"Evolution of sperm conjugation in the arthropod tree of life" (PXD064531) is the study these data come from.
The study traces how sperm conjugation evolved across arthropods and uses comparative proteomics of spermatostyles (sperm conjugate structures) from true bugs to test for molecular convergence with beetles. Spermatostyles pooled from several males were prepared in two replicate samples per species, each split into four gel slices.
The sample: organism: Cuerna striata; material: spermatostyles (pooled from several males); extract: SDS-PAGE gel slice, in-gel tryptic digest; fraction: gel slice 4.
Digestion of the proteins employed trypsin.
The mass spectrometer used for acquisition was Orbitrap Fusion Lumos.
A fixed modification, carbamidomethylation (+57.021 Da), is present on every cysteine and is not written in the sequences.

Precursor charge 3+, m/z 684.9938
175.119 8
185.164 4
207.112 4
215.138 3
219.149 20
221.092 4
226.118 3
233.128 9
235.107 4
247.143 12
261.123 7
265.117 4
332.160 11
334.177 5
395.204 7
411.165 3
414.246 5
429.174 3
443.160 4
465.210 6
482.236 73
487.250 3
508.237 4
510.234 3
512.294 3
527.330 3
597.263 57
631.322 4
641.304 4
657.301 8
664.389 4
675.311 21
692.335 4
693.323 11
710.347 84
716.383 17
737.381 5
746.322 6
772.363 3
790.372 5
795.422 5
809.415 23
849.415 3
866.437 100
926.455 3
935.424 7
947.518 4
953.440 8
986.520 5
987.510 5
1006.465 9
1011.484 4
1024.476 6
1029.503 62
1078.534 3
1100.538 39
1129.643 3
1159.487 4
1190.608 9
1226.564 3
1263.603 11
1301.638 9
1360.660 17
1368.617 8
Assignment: VFSAGSGSPYAYGVLDSGYR (very high)
Molecular formula: C93H133N23O30
Calculated mass: 2051.9589 Da
Precursor mass error: +0.3 ppm
Explained intensity: 80%
Bond coverage: 13 of 19
Measured neutral mass: 2051.960 Da
Order not fixed by the main ion series: V1-F2, A4-S8, G18-Y19
Annotated peaks:
866.44  y8
710.35  y6
482.24  y4
1029.50  y9
597.26  y5
1100.54  y10
809.42  y7
675.31  b8-H2O
219.15  a2
1360.66  y12
247.14  b2
693.32  b8
332.16  internal PYA
1263.60  y11
1006.47  b11-H2O
233.13  internal PY-CO
175.12  y1
953.44  b10
395.20  y3
935.42  b10-H2O
261.12  internal PY
1024.48  b11
465.21  y4-NH3
334.18  b3
790.37  b9
221.09  internal YG
1011.48  y9-H2O
235.11  internal FS
692.34  y6-H2O
207.11  internal FS-CO
849.42  y8-NH3
772.36  b9-H2O